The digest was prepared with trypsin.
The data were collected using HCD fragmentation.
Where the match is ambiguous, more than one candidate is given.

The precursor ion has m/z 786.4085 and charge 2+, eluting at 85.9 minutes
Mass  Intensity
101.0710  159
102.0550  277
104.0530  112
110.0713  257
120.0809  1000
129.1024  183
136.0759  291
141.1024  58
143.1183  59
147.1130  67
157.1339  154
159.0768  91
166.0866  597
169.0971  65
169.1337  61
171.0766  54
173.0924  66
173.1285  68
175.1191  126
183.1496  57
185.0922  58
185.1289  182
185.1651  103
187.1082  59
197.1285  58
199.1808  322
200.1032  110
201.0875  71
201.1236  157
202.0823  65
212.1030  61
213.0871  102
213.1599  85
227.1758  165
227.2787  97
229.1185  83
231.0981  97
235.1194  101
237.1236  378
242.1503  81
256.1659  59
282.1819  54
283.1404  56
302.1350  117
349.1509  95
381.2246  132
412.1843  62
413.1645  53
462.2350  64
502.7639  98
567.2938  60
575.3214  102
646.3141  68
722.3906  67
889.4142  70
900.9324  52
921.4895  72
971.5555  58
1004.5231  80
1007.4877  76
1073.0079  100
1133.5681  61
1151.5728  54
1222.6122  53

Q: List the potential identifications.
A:
#1 LLSNFFAQTEALAF	near certain

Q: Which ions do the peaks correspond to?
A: 101.0710 imm Q; 102.0550 imm E; 120.0809 imm F; 166.0866 y1; 199.1808 a2; 227.1758 b2; 237.1236 y2; 256.1659 int ALA; 302.1350 int TEA; 349.1509 int SNF; 462.2350 int LSNF; 575.3214 b5; 722.3906 b6; 921.4895 b8; 1004.5231 b9-H2O; 1133.5681 b10-H2O; 1151.5728 b10; 1222.6122 b11

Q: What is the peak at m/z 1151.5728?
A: m/z 1151.5728 is due to b10, that is, the first 10 residues (LLSNFFAQTE), charge 1+.

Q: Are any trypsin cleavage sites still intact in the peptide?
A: It has none.

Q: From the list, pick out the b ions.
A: b2, b5, b6, b8, b10 and b11.

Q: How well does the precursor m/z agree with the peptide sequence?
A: The expected m/z is 786.4088, making the error -0.4 ppm.